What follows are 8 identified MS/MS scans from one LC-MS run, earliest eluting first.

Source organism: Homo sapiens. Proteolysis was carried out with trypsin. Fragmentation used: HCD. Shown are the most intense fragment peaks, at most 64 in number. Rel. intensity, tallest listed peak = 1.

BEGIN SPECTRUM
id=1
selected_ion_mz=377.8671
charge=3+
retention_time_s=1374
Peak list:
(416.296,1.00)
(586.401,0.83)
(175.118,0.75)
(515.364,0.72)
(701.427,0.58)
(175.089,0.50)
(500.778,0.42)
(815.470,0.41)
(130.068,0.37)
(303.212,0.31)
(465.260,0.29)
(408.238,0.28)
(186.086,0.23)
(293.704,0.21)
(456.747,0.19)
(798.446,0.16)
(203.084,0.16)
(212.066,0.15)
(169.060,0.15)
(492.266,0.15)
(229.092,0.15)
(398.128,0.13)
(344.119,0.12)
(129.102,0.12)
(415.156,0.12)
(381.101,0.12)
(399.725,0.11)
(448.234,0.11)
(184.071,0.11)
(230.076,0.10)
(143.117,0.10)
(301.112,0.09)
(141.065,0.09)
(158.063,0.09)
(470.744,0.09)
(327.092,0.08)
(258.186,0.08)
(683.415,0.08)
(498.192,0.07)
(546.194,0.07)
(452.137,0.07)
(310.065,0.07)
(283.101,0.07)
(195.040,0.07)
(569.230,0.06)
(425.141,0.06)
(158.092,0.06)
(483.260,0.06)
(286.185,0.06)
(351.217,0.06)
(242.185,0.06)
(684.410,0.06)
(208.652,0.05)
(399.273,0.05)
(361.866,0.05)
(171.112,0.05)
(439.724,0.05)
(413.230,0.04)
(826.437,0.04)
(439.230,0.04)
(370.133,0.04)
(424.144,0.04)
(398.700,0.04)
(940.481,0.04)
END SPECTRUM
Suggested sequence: MANNDAVLKR (99%)
Monoisotopic mass: 1130.5866 Da
Bond coverage: 9 of 9
Peak annotations: 143.12: internal-AV-CO, 158.09: y1-NH3, 171.11: internal-AV, 175.09: a2, 175.12: y1, 186.09: internal-AN, 203.08: b2, 208.65: y3^2, 229.09: internal-NN, 230.08: internal-ND, 242.19: internal-LK, 258.19: y4^2, 286.19: y2-NH3, 293.70: y5^2, 301.11: internal-NDA, 303.21: y2, 344.12: internal-NND, 351.22: y6^2, 399.27: y3-NH3, 399.73: y7-NH3^2, 408.24: y7^2, 415.16: internal-ANND, 416.30: y3, 456.75: y8-NH3^2, 465.26: y8^2, 492.27: y9-NH3^2, 500.78: y9^2, 515.36: y4, 546.19: b5, 586.40: y5, 683.42: y6-H2O, 701.43: y6, 798.45: y7-NH3, 815.47: y7

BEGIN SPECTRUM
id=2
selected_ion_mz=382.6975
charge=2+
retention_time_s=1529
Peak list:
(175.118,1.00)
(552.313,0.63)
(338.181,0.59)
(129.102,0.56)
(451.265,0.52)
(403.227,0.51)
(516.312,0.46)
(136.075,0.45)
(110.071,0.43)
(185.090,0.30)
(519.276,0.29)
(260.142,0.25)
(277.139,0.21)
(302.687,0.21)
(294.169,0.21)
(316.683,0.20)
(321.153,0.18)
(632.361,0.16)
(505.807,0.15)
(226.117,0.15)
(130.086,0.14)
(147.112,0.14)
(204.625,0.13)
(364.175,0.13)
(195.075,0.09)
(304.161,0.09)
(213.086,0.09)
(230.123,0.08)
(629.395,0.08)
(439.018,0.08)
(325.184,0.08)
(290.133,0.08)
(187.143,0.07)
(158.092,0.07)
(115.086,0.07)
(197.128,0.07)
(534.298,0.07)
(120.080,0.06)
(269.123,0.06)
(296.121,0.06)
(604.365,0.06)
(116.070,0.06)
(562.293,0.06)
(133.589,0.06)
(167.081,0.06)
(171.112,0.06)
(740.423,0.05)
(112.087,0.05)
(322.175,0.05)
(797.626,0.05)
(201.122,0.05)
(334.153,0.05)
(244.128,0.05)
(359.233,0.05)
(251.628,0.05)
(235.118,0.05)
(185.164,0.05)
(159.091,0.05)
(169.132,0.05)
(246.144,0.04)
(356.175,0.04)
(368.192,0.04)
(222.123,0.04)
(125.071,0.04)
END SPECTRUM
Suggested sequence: DPTLYR (99%)
Monoisotopic mass: 763.3865 Da
Bond coverage: 5 of 5
Peak annotations: 112.09: immonium R-NH3, 136.08: immonium Y, 158.09: y1-NH3, 175.12: y1, 185.09: a2, 195.08: b2-H2O, 213.09: b2, 296.12: b3-H2O, 321.15: y2-NH3, 325.18: y5^2, 338.18: y2, 451.27: y3, 534.30: y4-H2O, 552.31: y4

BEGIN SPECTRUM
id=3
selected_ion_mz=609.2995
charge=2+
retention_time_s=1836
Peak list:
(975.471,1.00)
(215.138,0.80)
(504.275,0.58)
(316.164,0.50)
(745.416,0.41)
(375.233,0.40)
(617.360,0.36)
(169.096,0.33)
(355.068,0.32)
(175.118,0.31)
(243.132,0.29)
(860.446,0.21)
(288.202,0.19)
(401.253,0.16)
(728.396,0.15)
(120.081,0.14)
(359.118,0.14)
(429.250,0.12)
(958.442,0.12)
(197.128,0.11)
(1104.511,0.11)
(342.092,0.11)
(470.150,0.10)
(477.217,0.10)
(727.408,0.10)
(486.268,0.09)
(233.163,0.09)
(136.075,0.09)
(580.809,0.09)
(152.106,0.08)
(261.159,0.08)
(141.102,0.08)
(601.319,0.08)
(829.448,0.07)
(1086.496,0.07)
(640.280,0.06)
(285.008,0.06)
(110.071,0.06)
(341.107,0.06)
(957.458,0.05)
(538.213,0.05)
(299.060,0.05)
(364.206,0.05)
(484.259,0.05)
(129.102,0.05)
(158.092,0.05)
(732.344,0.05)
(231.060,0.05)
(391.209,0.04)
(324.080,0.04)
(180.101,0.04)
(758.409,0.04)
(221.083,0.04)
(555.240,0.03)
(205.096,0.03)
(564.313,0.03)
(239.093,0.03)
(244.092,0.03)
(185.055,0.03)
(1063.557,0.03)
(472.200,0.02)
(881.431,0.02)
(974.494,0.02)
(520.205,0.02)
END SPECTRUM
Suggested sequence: LEN(deam)DQIESLR (99%)
Monoisotopic mass: 1216.5935 Da
Bond coverage: 9 of 9
Peak annotations: 158.09: y1-NH3, 175.12: y1, 215.14: a2, 231.06: internal-N(deam)D, 243.13: b2, 244.09: internal-DQ, 288.20: y2, 359.12: internal-N(deam)DQ, 364.21: y6-H2O^2, 375.23: y3, 472.20: internal-N(deam)DQI, 486.27: y4-H2O, 504.28: y4, 617.36: y5, 727.41: y6-H2O, 728.40: y6-NH3, 745.42: y6, 860.45: y7, 957.46: y8-H2O, 958.44: y8-NH3, 975.47: y8, 1086.50: y9-H2O, 1104.51: y9

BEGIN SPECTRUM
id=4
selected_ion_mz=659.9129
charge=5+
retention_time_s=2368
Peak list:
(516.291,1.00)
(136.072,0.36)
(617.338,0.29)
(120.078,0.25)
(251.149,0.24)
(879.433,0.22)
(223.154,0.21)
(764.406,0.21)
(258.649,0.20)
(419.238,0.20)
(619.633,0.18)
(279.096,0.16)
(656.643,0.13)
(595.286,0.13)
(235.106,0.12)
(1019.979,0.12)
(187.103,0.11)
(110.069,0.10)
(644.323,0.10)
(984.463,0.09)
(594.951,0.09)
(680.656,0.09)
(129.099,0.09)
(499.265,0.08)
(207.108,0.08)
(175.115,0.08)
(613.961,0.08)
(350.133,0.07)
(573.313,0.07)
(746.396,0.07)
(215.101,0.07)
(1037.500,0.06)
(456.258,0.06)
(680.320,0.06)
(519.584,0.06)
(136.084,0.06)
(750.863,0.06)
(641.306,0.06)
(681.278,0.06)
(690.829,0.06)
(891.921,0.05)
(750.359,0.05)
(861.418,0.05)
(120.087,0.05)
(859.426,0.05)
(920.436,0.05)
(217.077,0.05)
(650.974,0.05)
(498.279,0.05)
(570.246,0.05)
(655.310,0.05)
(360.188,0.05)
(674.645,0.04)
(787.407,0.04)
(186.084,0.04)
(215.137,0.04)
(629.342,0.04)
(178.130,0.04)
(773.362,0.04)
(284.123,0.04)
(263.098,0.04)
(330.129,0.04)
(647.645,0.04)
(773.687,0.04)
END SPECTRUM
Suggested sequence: HITGSYKVTYHPDGPEGQAYDVDFTPPFR picked at isotope +1 (90%)
Monoisotopic mass: 3293.5418 Da
Bond coverage: 14 of 28
Peak annotations: 110.07: immonium H, 215.10: internal-DV, 215.14: internal-IT, 223.15: a2, 235.11: internal-AY, 251.15: b2, 258.65: y4^2, 279.10: internal-YD, 284.12: internal-GPE, 330.13: internal-DVD, 350.13: internal-AYD, 419.24: y3, 498.28: y4-H2O, 499.27: y4-NH3, 516.29: y4, 519.58: b14^3, 594.95: b16^3, 595.29: b16^3+i, 613.96: b17^3, 617.34: y5, 641.31: b6-H2O, 644.32: b11^2, 655.31: y11-H2O^2, 656.64: b18^3, 680.32: b19^3, 680.66: b19^3+i, 746.40: y6-H2O, 750.36: b13^2, 750.86: b13^2+i, 764.41: y6, 787.41: b7, 861.42: y7-H2O, 879.43: y7, 891.92: b16^2, 920.44: b17^2, 984.46: b18^2, 1019.98: b19^2

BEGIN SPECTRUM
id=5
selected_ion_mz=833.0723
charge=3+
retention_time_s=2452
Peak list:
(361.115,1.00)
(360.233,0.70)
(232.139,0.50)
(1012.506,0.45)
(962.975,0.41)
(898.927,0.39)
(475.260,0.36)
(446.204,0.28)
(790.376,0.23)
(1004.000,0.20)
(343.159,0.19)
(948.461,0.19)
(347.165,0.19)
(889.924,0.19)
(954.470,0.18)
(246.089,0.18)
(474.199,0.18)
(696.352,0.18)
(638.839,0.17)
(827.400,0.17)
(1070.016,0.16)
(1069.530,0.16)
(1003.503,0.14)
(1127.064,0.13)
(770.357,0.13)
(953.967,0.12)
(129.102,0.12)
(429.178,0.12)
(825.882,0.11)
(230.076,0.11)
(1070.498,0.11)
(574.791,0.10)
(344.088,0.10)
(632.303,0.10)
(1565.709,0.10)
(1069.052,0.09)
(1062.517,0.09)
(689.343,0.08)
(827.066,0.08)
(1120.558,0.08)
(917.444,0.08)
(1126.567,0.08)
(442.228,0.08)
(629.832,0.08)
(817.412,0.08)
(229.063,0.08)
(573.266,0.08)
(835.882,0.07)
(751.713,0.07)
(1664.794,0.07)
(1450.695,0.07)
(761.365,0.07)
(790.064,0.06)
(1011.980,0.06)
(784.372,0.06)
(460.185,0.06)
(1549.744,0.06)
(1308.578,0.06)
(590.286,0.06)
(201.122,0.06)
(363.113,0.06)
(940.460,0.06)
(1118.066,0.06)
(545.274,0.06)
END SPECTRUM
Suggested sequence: MNDIVKEFEDRGFVQVDDGRK (99%)
Monoisotopic mass: 2496.2067 Da
Bond coverage: 11 of 20
Peak annotations: 129.10: y1-H2O, 229.06: b2-NH3, 230.08: internal-ND, 246.09: b2, 343.16: internal-NDI, 344.09: b3-NH3, 360.23: y3, 361.12: b3, 442.23: internal-NDIV, 446.20: a4, 474.20: b4, 475.26: y4, 545.27: a5, 573.27: b5, 590.29: y5, 629.83: y11-H2O^2, 638.84: y11^2, 696.35: y12^2, 817.41: y7, 827.07: parent-H2O^3, 827.40: parent-NH3^3, 889.92: y15-H2O^2, 898.93: y15^2, 953.97: y16-H2O^2, 954.47: b16^2, 962.98: y16^2, 1003.50: y17-H2O^2, 1004.00: y17-NH3^2, 1011.98: b17^2, 1012.51: y17^2, 1069.05: y18^2, 1126.57: y19^2, 1127.06: y19^2+i

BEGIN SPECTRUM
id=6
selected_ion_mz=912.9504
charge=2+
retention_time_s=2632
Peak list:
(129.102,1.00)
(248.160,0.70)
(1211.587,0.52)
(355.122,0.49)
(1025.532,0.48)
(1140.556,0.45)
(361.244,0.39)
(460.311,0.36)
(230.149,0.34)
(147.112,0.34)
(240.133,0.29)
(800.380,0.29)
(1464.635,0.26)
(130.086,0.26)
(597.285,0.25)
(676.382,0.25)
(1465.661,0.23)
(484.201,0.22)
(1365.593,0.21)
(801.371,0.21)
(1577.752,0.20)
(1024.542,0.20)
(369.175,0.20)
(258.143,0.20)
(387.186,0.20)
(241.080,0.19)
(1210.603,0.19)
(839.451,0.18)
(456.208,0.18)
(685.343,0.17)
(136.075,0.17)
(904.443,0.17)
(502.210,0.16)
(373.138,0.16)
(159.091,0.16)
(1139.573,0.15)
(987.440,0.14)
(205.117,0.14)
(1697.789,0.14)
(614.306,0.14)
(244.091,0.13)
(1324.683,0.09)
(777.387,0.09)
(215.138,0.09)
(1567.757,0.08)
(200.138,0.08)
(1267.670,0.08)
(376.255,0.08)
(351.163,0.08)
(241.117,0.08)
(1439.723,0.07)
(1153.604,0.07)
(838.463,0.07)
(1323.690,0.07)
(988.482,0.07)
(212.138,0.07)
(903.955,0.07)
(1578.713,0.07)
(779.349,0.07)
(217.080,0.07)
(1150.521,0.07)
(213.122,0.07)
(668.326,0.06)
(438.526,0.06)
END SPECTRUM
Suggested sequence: KEENLADWYSQ(deam)VITK (95%)
Monoisotopic mass: 1823.8941 Da
Bond coverage: 12 of 14
Peak annotations: 129.10: y1-H2O, 130.09: y1-NH3, 136.08: immonium Y, 147.11: y1, 159.09: immonium W, 215.14: internal-IT, 217.08: internal-SQ(deam), 230.15: a2, 240.13: b2-H2O, 241.12: b2-NH3, 244.09: internal-EN, 248.16: y2, 258.14: b2, 361.24: y3, 369.18: b3-H2O, 387.19: b3, 460.31: y4, 484.20: b4-NH3, 597.29: b5-NH3, 614.31: b5, 668.33: b6-NH3, 676.38: y6, 685.34: b6, 800.38: b7, 839.45: y7, 903.96: parent-H2O^2, 904.44: parent-NH3^2, 1025.53: y8, 1140.56: y9, 1211.59: y10, 1324.68: y11, 1365.59: b11, 1567.76: y13, 1577.75: b13

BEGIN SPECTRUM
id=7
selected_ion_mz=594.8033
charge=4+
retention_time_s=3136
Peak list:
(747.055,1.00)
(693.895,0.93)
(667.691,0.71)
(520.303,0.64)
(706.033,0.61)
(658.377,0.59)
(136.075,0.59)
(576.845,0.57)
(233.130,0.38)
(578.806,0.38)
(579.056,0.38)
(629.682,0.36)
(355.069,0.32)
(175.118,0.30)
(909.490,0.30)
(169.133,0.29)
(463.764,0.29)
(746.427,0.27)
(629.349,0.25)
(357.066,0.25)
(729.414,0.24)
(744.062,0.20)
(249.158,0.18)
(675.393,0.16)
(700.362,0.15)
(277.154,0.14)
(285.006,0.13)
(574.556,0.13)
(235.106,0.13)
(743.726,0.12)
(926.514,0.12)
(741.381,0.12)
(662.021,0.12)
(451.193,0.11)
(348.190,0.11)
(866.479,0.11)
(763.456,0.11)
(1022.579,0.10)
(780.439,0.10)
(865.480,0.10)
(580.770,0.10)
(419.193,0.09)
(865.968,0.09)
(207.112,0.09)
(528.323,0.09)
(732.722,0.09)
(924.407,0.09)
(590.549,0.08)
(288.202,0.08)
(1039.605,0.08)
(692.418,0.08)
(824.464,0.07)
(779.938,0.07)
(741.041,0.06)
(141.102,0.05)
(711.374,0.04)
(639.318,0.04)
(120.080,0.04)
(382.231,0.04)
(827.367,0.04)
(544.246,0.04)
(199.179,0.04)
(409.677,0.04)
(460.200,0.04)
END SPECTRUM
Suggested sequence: M(ox)LDDRGNTAAYLLYAFTRIR (99%)
Monoisotopic mass: 2375.2056 Da
Bond coverage: 15 of 19
Peak annotations: 120.08: immonium F, 136.08: immonium Y, 175.12: y1, 207.11: internal-AY-CO, 233.13: a2, 235.11: internal-AY, 249.16: internal-YL-CO, 277.15: internal-YL, 288.20: y2, 348.19: internal-AYL, 382.23: y6^2, 409.68: b7^2, 451.19: b8-H2O^2, 460.20: b8^2, 463.76: y7^2, 520.30: y8^2, 528.32: y4-NH3, 576.85: y9^2, 578.81: parent-CH4SO^4, 579.06: parent-CH4SO^4+i, 590.55: parent-NH3^4, 629.35: y16^3, 629.68: y16^3+i, 658.38: y10^2, 667.69: y17^3, 675.39: y5-NH3, 692.42: y5, 693.90: y11^2, 706.03: y18^3, 729.41: y12^2, 743.73: y19^3, 744.06: y19^3+i, 746.43: y6-NH3, 763.46: y6, 779.94: y13^2, 780.44: y13^2+i, 909.49: y7-NH3, 926.51: y7, 1022.58: y8-NH3, 1039.61: y8

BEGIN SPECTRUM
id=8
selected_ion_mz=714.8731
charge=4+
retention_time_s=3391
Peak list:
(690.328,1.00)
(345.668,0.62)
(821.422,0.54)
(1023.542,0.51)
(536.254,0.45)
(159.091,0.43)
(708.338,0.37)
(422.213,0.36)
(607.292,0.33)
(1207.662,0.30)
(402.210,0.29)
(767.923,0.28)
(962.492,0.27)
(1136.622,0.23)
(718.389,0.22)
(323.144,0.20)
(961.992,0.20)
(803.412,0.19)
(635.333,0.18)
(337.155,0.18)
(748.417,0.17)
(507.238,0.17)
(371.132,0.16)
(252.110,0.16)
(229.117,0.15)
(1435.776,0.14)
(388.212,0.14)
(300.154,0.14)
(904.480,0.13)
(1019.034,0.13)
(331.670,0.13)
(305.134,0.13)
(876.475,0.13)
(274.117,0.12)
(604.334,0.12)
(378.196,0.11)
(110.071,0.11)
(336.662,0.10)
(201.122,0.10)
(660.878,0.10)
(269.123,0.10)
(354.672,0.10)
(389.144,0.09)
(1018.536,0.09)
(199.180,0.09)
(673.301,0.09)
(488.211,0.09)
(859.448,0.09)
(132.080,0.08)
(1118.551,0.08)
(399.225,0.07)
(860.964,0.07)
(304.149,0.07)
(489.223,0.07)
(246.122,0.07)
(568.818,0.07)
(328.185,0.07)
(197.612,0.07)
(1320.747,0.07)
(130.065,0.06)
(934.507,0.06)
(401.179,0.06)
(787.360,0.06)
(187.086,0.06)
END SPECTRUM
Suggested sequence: HNAVNATLIDSWVDIAIFQLKEGSSK (99%)
Monoisotopic mass: 2855.4818 Da
Bond coverage: 21 of 25
Peak annotations: 110.07: immonium H, 159.09: immonium W, 201.12: internal-ID-CO, 229.12: internal-ID, 246.12: internal-SW-CO, 252.11: b2, 274.12: internal-SW, 300.15: internal-DIA, 304.15: b6^2, 305.13: b3-H2O, 323.14: b3, 328.19: internal-VDI, 345.67: b7-H2O^2, 354.67: b7^2, 371.13: internal-DSW-H2O, 378.20: y4, 389.14: internal-DSW, 399.23: internal-VDIA, 401.18: internal-WVD, 402.21: b8-H2O^2, 422.21: b4, 488.21: internal-DSWV, 489.22: y5-H2O, 507.24: y5, 536.25: b5, 568.82: y10^2, 604.33: y11^2, 607.29: b6, 635.33: y6, 660.88: y12^2, 690.33: b7-H2O, 708.34: b7, 718.39: y13^2, 748.42: y7, 767.92: y14^2, 803.41: b8-H2O, 821.42: b8, 859.45: y8-NH3, 860.96: y15^2, 876.48: y8, 904.48: y16^2, 934.51: b9, 961.99: y17^2, 962.49: y17^2+i, 1018.54: y18^2, 1019.03: y18^2+i, 1023.54: y9, 1118.55: b11-H2O, 1136.62: y10, 1207.66: y11, 1320.75: y12, 1435.78: y13